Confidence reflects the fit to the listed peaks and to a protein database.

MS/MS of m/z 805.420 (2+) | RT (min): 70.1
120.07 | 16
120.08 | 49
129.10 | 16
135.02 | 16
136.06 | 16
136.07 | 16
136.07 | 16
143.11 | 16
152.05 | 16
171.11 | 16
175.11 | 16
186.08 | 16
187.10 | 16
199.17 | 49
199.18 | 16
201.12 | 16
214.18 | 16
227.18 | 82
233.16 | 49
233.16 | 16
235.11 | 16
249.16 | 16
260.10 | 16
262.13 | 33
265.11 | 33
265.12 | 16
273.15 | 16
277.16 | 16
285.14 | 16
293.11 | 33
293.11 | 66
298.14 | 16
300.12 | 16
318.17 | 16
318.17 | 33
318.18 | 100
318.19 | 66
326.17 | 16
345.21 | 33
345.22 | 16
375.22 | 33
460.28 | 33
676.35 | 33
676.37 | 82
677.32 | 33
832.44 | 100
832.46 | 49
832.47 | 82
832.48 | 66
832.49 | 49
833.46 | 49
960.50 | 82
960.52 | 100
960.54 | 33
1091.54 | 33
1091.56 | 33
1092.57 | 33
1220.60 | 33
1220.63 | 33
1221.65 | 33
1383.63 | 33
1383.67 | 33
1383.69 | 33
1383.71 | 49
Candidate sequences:
  ILYEMQGVSETIAR (prob. 99%)
Modifications: none
Molecular formula: C70H116N18O23S
Matched intensity: 18%
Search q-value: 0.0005
Species: Chlamydomonas reinhardtii
Precursor neutral mass: 1608.825 Da
Order not shown by the fragments: G7-V8, S9-E10, T11-R14
Annotated peaks: y6 676.37 | y9 960.50 | y8 832.46 | y4 460.28 | y10 1091.56 | y10 M+1 1092.57 | y11 1220.60 | y12 1383.67 | Imm-Y 136.07 | a2 199.18

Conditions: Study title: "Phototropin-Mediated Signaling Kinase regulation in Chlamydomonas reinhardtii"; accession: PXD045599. The sample was prepared from Chlamydomonas reinhardtii. Cell lysis, methanol-chloroform precipitation, trypsin digestion, C18 cleanup, Fe-IMAC phosphopeptide enrichment, nanoUPLC C18 separation, TripleTOF 5600, label-free. Proteins were digested with trypsin. For these measurements the instrument was TripleTOF 5600.